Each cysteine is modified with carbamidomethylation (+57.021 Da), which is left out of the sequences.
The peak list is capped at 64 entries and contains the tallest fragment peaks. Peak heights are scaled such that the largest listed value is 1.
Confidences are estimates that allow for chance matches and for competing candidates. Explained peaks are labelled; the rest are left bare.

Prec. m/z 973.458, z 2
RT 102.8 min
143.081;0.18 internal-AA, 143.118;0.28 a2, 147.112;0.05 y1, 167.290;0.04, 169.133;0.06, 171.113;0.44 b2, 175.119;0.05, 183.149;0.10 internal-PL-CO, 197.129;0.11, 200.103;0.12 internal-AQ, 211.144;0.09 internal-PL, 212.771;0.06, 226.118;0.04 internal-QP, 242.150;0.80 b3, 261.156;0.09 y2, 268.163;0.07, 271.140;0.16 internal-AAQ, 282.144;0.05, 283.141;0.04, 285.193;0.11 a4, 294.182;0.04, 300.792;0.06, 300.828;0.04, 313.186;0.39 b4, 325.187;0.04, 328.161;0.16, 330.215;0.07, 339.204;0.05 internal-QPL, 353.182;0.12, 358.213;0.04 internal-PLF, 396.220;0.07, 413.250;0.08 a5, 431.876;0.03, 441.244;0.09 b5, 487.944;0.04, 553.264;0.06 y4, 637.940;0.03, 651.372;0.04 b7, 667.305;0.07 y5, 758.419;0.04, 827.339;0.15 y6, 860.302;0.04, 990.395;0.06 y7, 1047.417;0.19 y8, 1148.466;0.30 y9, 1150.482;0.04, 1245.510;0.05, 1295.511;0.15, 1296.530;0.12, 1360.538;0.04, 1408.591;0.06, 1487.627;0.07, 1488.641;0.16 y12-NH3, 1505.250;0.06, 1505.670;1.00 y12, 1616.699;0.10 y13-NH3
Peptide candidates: {"GIAAQPLFTGYCNYENK": 0.99}
Modified residues: only the fixed ones; Monoisotopic mass: 1944.9040 Da; Share of listed intensity explained: 74%; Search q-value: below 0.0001

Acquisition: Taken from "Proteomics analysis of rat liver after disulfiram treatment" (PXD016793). Sample source (organism): Rattus norvegicus. Cleavage enzyme: trypsin. The mass spectrometer used was Q Exactive, with HCD as the fragmentation method.